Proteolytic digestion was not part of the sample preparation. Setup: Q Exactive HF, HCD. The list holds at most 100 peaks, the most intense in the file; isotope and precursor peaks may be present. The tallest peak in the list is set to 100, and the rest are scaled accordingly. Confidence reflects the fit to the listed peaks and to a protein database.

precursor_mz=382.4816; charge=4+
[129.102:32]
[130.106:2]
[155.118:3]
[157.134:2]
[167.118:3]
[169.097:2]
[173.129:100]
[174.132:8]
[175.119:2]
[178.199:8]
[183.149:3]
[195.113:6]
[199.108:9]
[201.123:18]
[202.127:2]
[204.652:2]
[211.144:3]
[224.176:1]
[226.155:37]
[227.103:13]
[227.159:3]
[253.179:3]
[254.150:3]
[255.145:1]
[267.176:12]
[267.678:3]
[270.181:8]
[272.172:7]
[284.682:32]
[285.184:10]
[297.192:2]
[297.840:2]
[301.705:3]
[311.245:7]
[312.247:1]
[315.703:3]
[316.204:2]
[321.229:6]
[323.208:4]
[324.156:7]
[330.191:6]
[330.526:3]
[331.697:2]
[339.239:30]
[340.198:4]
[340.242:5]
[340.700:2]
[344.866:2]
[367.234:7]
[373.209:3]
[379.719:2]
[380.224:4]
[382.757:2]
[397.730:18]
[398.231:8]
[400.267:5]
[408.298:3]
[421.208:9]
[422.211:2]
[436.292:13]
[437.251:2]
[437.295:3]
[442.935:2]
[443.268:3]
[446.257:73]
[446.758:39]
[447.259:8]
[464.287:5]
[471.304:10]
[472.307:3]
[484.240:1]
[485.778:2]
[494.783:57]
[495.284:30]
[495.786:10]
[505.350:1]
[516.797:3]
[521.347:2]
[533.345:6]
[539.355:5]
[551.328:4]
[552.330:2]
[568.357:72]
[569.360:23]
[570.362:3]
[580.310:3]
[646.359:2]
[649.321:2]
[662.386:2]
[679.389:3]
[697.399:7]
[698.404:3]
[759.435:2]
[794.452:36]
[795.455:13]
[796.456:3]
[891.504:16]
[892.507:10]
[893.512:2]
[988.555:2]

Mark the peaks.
{"175.119": "y1", "272.172": "y2", "400.267": "y3", "471.304": "y4", "568.357": "y5", "284.682": "y5^2", "697.399": "y6", "794.452": "y7", "397.730": "y7^2", "891.504": "y8", "446.257": "y8^2", "297.840": "y8^3", "988.555": "y9", "494.783": "y9^2", "330.191": "y9^3", "551.328": "y10^2", "442.935": "y12^3", "201.123": "b2", "539.355": "b5", "270.181": "b5^2", "367.234": "b7^2", "255.145": "y2-17", "679.389": "y6-18", "340.198": "y6-18^2", "437.251": "y8-18^2", "485.778": "y9-18^2", "521.347": "b5-18", "173.129": "a2", "167.118": "int. PP-28", "169.097": "int. PA", "183.149": "int. IP-28", "195.113": "int. PP", "199.108": "int. PE-28", "211.144": "int. IP", "226.155": "int. PK", "227.103": "int. PE", "297.192": "int. PAK", "324.156": "int. PPE", "339.239": "int. PKI", "421.208": "int. PPPE", "436.292": "int. PKIP", "533.345": "int. PKIPP", "174.132": "a2 13C", "202.127": "b2 13C", "227.159": "int. PK 13C", "285.184": "y5^2 13C", "330.526": "y9^3 13C", "340.242": "int. PKI 13C", "340.700": "y6-18^2 13C", "398.231": "y7^2 13C", "422.211": "int. PPPE 13C", "437.295": "int. PKIP 13C", "443.268": "y12^3 13C", "446.758": "y8^2 13C", "447.259": "y8^2 13C2", "472.307": "y4 13C", "495.284": "y9^2 13C", "495.786": "y9^2 13C2", "569.360": "y5 13C", "570.362": "y5 13C2", "698.404": "y6 13C", "795.455": "y7 13C", "796.456": "y7 13C2", "892.507": "y8 13C", "893.512": "y8 13C2"}

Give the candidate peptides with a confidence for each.
TVPKIPPPEPAKPR
Reliability: high

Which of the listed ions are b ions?
b2, b5 and b7.

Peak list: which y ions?
y1, y2, y3, y4, y5, y6, y7, y8, y9, y10 and y12.